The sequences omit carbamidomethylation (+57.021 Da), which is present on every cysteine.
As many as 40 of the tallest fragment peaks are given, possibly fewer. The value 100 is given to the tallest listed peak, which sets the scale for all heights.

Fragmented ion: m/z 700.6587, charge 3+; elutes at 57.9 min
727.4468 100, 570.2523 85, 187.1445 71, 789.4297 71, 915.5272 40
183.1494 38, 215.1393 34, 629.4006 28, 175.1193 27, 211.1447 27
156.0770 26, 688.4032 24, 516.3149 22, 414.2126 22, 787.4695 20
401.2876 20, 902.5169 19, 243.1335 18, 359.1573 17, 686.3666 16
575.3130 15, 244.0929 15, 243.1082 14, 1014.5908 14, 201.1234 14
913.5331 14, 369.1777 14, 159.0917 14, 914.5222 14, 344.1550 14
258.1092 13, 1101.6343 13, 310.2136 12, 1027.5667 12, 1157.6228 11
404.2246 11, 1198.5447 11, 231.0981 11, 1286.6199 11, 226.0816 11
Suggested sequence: TITEQIQEVENNMPETSH [90%]
Modified residues: none; Theoretical neutral mass: 2098.9477 Da; Mass error: +3.1 ppm; Intensity explained: 28%; Backbone bonds with an ion: 6 of 17; Observed mass: 2098.954 Da; Peptide ends: one end was not made by the enzyme; Residues whose order the peaks leave open: T1-I2, T3-I6, Q7-M13, P14-E15
Identified fragments: 156.0770 y1, 243.1082 y2, 344.1550 y3, 570.2523 y5, 215.1393 b2, 686.3666 b6, 187.1445 a2, 359.1573 internal-TEQ

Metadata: The runs appear to be proteomic (1 µg total) injections of what may be sand samples, possibly extracted with acetic acid. They fall into two groups (e1 and e2) with three runs each. The sample was digested using trypsin. Fragmentation by HCD.